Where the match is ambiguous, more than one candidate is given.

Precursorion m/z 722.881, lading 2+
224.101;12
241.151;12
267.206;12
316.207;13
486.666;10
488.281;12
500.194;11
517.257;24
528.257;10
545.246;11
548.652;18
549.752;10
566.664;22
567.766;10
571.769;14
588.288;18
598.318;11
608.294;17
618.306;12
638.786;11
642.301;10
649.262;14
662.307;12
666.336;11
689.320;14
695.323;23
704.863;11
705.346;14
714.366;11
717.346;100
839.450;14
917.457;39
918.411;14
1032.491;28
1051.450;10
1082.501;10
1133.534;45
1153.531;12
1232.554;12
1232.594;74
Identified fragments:
  517.257 y5
  588.288 y6
  608.294 y12-NH3++
  666.336 y13++
  714.366 precursor-NH3++
  717.346 y7
  839.450 b8-H2O
  917.457 y9
  1032.491 y10
  1133.534 y11
  1232.594 y12
Hits:
- LVVTDSIEASDPAK (confidence 99%)
Mods: none; Share of listed intensity explained: 51%; Backbone bonds with an ion: 8 of 13; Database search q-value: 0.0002; Protein match: Ribose-phosphate pyrophosphokinase (prs, B8GZV1); Protein positions: 267-280; Measured neutral mass: 1443.747 Da; Stretches of unproven order: S6-I7, S10-K14

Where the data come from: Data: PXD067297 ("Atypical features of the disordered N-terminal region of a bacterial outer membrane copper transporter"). Taxonomy: Caulobacter vibrioides NA1000. Recorded for this sample: strain: NA1000; medium: PYE. Enzymatic digestion was performed using trypsin. Data were collected on timsTOF Pro.